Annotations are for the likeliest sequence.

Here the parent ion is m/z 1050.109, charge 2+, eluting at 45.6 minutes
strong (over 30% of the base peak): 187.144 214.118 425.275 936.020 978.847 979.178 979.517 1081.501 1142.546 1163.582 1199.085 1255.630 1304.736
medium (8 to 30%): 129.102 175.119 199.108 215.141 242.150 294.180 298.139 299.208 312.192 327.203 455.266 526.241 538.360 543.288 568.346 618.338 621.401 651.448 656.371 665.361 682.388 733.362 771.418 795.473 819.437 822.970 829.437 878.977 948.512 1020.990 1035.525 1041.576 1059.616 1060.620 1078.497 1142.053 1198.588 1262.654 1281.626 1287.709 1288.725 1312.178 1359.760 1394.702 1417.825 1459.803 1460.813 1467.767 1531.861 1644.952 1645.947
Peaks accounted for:
543.288 y6
656.371 y7 +L
819.437 y8 +Y
1304.736 y12
1417.825 y13 +L
1531.861 y14 +N
1644.952 y15 +L
822.970 y15^2+
214.118 b3 +AAA
327.203 b4 +I
455.266 b5 +Q
568.346 b6 +L
682.388 b7 +N
795.473 b8 +L
129.102 y1-18
1287.709 y12-17
665.361 b7-17
299.208 a4
1645.947 y15 iso1
Suggested sequence: AAAIQLNLPLFKYLGGPNAK
Conf.: highly likely
Share of listed intensity explained: 27%
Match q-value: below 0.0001
Order not shown by the fragments: P9-K12, G15-K20
Another precursor seems to contribute: TIPTLLIIKDGEIMDTMVGASSKDAIMQR, 3+, precursor 1049.89. Ions: y1 175.119, b2 215.141, b3 312.192, y5 618.338, y6 733.362, y9 1035.525, y11 1163.582, y12 1262.654

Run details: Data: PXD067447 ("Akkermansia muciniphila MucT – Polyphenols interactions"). This sample is of Akkermansia muciniphila ATCC BAA-835 origin. Sample conditions: strain: MucT (ATCC BAA-835); material: cells; medium: basal medium; treatment: vehicle control; time: 21 h. Digestion protease: trypsin. Mass spectrometer Orbitrap Exploris 480, fragmentation HCD.